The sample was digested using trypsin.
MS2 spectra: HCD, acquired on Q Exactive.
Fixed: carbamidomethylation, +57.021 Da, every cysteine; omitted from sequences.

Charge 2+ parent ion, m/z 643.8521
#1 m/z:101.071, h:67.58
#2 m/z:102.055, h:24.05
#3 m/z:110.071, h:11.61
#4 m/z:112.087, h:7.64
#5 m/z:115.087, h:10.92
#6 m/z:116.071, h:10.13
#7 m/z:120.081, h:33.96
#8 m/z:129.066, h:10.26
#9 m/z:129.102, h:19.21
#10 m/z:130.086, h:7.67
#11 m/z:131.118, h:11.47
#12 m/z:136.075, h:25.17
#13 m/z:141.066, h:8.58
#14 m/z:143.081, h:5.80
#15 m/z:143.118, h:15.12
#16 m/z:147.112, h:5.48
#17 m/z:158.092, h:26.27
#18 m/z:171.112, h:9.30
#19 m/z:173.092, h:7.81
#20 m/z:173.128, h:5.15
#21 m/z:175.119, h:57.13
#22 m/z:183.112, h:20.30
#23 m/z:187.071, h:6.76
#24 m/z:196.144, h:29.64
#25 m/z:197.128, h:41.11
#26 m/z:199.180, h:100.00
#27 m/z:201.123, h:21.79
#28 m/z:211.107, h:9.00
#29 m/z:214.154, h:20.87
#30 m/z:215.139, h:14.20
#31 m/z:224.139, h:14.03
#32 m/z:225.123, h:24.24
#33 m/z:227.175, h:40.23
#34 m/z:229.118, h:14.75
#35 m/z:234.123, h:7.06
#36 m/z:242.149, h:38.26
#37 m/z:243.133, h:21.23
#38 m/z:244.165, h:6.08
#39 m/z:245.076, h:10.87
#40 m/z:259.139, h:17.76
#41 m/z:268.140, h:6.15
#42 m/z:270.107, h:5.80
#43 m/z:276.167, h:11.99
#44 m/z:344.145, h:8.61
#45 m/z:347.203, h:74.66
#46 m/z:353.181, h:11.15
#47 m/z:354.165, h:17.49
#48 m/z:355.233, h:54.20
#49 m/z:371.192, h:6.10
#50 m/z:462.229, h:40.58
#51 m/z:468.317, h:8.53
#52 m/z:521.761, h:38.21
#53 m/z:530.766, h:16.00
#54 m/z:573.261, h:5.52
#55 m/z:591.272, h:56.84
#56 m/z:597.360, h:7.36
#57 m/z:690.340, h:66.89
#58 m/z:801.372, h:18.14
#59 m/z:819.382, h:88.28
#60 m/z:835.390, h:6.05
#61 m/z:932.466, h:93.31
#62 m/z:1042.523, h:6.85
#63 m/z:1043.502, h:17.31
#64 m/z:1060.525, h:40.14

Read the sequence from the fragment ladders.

From precursor m/z 643.8521 and charge 2+, the neutral mass comes to 1285.690 Da.

Starting from water plus a proton (19.018), the y series reads from the C-terminus:
y1 175.119: +156.101 = R
y2 276.167: +101.048 = T
y3 347.203: +71.036 = A
y4 462.229: +115.026 = D
y5 591.272: +129.043 = E
y6 690.340: +99.068 = V
y7 819.382: +129.042 = E
y8 932.466: +113.084 = L/I
y9 1060.525: +128.059 = Q
MH+ - last y ion: 226.17 = maybe L/I + L/I

b ladder from the N-terminus, baseline proton = 1.007:
b2 227.175: +226.168 = maybe L/I + L/I
b3 355.233: +128.058 = Q
b4 468.317: +113.084 = L/I
b5 597.360: +129.043 = E

What the steps support is <226.168>QLEVEDATR; they leave the rest open. L stands for leucine or isoleucine, which have the same mass.

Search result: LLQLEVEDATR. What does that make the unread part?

226.168 = LL (calculated 226.168)
Whole peptide: calculated 1285.688 Da, measured 1285.690.

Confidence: 0.99
What each peak is: 101.07 -> Q immonium; 102.06 -> E immonium; 112.09 -> R-NH3 immonium; 158.09 -> y1-NH3; 173.09 -> internal AT; 175.12 -> y1; 187.07 -> internal DA; 199.18 -> a2; 201.12 -> internal EV-CO; 211.11 -> internal EV-H2O; 214.15 -> internal LQ-CO; 215.14 -> internal LE-CO; 225.12 -> internal LE-H2O; 227.18 -> b2; 229.12 -> internal EV; 242.15 -> internal LQ; 243.13 -> internal LE; 245.08 -> internal ED; 259.14 -> y2-NH3; 276.17 -> y2; 344.15 -> internal VED; 347.20 -> y3; 353.18 -> internal QLE-H2O; 355.23 -> b3; 371.19 -> internal QLE; 462.23 -> y4; 468.32 -> b4; 521.76 -> y9-H2O^2+; 530.77 -> y9^2+; 573.26 -> y5-H2O; 591.27 -> y5; 597.36 -> b5; 690.34 -> y6; 801.37 -> y7-H2O; 819.38 -> y7; 932.47 -> y8; 1042.52 -> y9-H2O; 1043.50 -> y9-NH3; 1060.53 -> y9